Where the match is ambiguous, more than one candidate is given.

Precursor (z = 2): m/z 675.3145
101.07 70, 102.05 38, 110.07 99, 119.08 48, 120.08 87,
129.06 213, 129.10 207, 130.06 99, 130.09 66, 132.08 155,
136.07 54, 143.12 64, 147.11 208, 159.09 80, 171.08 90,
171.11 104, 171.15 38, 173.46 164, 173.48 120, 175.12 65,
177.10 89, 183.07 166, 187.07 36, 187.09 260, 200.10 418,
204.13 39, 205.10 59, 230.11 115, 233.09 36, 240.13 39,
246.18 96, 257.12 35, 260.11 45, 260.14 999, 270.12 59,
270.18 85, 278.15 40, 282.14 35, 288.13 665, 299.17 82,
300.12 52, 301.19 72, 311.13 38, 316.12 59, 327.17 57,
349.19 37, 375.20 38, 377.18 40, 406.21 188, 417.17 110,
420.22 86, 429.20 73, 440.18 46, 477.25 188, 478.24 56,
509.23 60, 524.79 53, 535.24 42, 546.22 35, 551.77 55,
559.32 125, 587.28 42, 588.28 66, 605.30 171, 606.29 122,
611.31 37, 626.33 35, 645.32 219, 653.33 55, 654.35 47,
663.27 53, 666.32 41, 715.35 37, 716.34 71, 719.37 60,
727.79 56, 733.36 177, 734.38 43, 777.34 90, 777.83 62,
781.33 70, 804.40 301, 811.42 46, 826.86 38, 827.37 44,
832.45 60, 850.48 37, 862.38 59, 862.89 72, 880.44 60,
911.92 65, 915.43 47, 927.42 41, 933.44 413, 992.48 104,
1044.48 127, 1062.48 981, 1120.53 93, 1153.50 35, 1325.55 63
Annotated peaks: y1 = 147.11, y2 = 246.18, y3 = 406.21, y4 = 477.25, y5 = 605.30, y6 = 733.36, y7 = 804.40, y8 = 933.44, y9 = 1062.48, b2 = 288.13, b3 = 417.17, b4 = 546.22, y1-H2O = 129.10, y1-NH3 = 130.09, y5-NH3 = 588.28, y6-NH3 = 716.34, y8-H2O = 915.43, y9-H2O = 1044.48, b2-H2O = 270.12, a2 = 260.14, internal-QQ = 257.12, internal-C(cam)V = 260.11, imm(Q) = 101.07, imm(E) = 102.05, imm(W) = 159.09
Best candidate: TWEEAQQAC(cam)VK
Estimated confidence: secure
Monoisotopic mass: 1348.6082 Da
Intensity explained: 49%
Residues the ladder does not order: T1-W2
Probably co-isolated: AQVAVVEGDDEKSSEEAMK (3+), giving b2 = 200.10, y2 = 278.15, b3 = 299.17, y3 = 349.19, y7 = 781.33, y10 = 1153.50, y12 = 1325.55

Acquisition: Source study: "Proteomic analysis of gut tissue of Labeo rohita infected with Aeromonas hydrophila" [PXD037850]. Biological source: Labeo rohita. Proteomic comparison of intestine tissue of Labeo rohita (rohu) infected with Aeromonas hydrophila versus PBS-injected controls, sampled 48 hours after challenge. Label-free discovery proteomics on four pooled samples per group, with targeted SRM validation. Experimental condition: material: intestine tissue; treatment: vehicle (PBS injection); time: 48 hours post infection. Protein digestion was performed with trypsin. Instrument and fragmentation method: Orbitrap Fusion, HCD.